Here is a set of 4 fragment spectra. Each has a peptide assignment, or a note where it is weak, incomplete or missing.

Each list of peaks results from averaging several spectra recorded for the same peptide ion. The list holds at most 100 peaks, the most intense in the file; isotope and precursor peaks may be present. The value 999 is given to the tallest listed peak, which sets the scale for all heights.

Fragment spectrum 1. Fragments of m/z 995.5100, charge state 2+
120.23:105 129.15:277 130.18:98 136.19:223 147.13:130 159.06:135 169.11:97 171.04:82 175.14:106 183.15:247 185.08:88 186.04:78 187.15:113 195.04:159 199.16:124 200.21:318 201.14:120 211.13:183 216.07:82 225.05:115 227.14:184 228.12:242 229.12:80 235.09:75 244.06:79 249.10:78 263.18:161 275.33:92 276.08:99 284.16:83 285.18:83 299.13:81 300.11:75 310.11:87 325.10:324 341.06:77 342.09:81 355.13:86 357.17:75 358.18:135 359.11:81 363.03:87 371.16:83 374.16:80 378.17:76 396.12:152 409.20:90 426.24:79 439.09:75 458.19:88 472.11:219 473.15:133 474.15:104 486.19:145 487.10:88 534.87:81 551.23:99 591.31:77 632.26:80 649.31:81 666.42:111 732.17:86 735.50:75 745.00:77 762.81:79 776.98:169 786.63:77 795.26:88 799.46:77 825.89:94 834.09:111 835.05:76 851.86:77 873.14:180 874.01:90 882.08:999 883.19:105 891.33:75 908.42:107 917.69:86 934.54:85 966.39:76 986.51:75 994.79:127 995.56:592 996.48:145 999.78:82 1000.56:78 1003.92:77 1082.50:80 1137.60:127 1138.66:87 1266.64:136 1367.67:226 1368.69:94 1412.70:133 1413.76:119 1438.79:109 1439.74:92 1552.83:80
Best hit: NLPLNATETQLEDEFKK
Conf.: 0.99
Competing matches: -
Order not fixed by the main ion series: N1-L2, T9-Q10, E14-F15
Interpreted peaks: 882.08 (y15^2+), 325.10 (b3), 200.21 (a2), 129.15 (y1-18), 228.12 (b2), 1367.67 (y11), 211.13 (b2-17), 776.98 (y13^2+), 1266.64 (y10), 147.13 (y1), 1137.60 (y9), 666.42 (y5), 1438.79 (y12), 908.42 (y7), 120.23 (immonium F), 551.23 (y4), 1368.69 (y11 iso1), 275.33 (y2), 795.26 (y6), 1138.66 (y9 iso1), 649.31 (y5-17), 1552.83 (y13), 1082.50 (b10), 986.51 (prec-18^2+)

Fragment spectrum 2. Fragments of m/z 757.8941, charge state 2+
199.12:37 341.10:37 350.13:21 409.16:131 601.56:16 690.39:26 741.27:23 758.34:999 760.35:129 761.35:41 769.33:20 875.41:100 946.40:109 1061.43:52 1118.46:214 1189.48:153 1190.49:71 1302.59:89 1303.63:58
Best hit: LVLAGDADAATAAEAR
Conf.: 0.90
Competing matches: -
Order not fixed by the main ion series: L1-V2, A9-R16
Interpreted peaks: 1118.46 (y12), 1189.48 (y13), 760.35 (y8), 946.40 (y10), 875.41 (y9), 1302.59 (y14), 1190.49 (y13 iso1), 1303.63 (y14 iso1), 1061.43 (y11), 761.35 (y8 iso1)

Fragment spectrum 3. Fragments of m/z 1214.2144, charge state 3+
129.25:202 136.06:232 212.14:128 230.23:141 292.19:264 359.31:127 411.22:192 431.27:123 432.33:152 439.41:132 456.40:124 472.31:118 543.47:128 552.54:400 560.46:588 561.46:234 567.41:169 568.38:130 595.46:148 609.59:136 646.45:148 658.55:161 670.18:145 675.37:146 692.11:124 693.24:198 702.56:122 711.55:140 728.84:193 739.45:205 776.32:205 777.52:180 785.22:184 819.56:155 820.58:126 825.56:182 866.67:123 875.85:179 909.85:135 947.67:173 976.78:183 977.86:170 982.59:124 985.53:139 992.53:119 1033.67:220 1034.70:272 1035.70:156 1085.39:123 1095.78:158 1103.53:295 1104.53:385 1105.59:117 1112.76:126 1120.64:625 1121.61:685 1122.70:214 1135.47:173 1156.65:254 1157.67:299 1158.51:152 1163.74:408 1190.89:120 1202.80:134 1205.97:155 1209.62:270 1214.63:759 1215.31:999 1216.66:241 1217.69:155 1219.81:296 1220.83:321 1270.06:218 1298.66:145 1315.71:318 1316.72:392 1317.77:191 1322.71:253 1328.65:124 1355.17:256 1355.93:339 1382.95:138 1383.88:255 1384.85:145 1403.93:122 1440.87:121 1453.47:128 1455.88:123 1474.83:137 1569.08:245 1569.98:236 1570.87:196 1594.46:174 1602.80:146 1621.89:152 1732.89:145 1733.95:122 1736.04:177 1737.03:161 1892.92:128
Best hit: PGHFQGN[Deamidated]SYDIVSAFQC[Carbamidomethyl]YGEYVSGSITDEQRK
Conf.: 0.45
Competing matches: PGHFQ[Deamidated]GNSYDIVSAFQC[Carbamidomethyl]YGEYVSGSITDEQRK, 0.30; PGHFQGNSYDIVSAFQC[Carbamidomethyl]YGEYVSGSITDEQ[Deamidated]RK, 0.10; PGHFQGNSYDIVSAFQ[Deamidated]C[Carbamidomethyl]YGEYVSGSITDEQRK, 0.10
Interpreted peaks, assuming the first: 1120.64 (y10), 560.46 (y4), 1316.72 (b12), 1104.53 (b10), 1219.81 (y11), 292.19 (b3), 561.46 (y4 iso1), 136.06 (immonium Y), 1033.67 (y9), 739.45 (b7), 129.25 (y1-18), 1317.77 (b12 iso1), 785.22 (y14^2+), 875.85 (b16^2+), 567.41 (b5), 1621.89 (b15), 675.37 (y5), 1298.66 (b12-18), 1732.89 (b16-17), 1382.95 (y12), 1474.83 (b14 or b27-18^2+), 609.59 (b11^2+), 1202.80 (b21-18^2+ or y11-17), 439.41 (b4), 1892.92 (b17-17), 692.11 (y12^2+), 431.27 (y3), 866.67 (y15^2+ or b16-18^2+), 1733.95 (b16-17 iso1), 702.56 (b13^2+), 1105.59 (b10 iso1)

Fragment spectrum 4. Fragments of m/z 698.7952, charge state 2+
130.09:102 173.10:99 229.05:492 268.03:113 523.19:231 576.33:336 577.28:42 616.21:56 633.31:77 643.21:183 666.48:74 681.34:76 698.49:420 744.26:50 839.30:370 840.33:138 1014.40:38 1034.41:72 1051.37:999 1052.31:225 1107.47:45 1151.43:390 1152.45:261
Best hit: NMTPNGMQDSSSK
Conf.: 0.90
Competing matches: -
Order not fixed by the main ion series: N1-M2, T3-N5, G6-Q8, D9-K13
Interpreted peaks: 229.05 (b2-17), 1151.43 (y11), 839.30 (y8), 576.33 (y11^2+), 1152.45 (y11 iso1), 523.19 (y5), 840.33 (y8 iso1), 130.09 (y1-17), 633.31 (y6-18)

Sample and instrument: Sample from Zea mays. Tandem mass spectra were obtained by HCD. Expect fragment mass errors of up to 0.5 m/z.